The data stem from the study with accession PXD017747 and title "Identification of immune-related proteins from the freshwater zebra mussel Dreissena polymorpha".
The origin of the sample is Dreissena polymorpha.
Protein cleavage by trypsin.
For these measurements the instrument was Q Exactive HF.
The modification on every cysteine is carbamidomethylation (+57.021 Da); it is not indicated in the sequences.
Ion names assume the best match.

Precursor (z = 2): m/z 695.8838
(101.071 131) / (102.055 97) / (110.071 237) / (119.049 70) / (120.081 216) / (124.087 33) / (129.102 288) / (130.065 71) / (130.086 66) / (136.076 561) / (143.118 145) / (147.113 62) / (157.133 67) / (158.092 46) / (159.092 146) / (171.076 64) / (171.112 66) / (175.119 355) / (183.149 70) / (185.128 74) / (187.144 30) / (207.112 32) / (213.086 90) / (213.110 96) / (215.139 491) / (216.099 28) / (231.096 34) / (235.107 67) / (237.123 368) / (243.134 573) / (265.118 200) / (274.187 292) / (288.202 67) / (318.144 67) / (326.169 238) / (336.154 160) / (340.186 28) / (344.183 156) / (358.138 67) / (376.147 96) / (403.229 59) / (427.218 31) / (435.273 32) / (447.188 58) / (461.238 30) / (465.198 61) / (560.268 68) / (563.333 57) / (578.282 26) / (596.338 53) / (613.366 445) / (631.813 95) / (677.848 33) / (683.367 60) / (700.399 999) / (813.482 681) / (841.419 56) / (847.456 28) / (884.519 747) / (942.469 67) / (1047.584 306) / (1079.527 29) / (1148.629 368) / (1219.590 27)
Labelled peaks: 175.119 [y1 +R]; 274.187 [y2 +V]; 403.229 [y3 +E]; 613.366 [y5 +PI]; 700.399 [y6 +S]; 813.482 [y7 +I]; 884.519 [y8 +A]; 1047.584 [y9 +Y]; 1148.629 [y10 +T]; 243.134 [b2 +LE]; 344.183 [b3 +T]; 578.282 [b5 +YA]; 158.092 [y1-17]; 596.338 [y5-17]; 683.367 [y6-17]; 326.169 [b3-18]; 560.268 [b5-18]; 215.139 [a2]; 157.133 [internal AI-28]; 185.128 [internal AI]; 207.112 [internal YA-28]; 213.086 [internal ET-18]; 231.096 [internal ET]; 235.107 [internal YA]; 237.123 [internal TY-28]; 265.118 [internal TY]; 318.144 [internal TYA-18]; 336.154 [internal TYA]; 340.186 [internal PIE]; 427.218 [internal SPIE]; 465.198 [internal ETYA]; 102.055 [immonium E]; 136.076 [immonium Y]
First choice: LETYAISPIEVR
Conf.: 99%
Alternative assignments: none close
Modifications: none; Elemental formula: C63H103N15O20; Monoisotopic mass: 1389.7504 Da; Cleavages seen: 9 of 11; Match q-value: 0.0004; Protein match: Complement component C3 (DPMN_128616, A0A9D4H4B5); Protein positions: 213-224; Observed mass: 1389.753 Da; Residues whose order the peaks leave open: L1-E2, P8-I9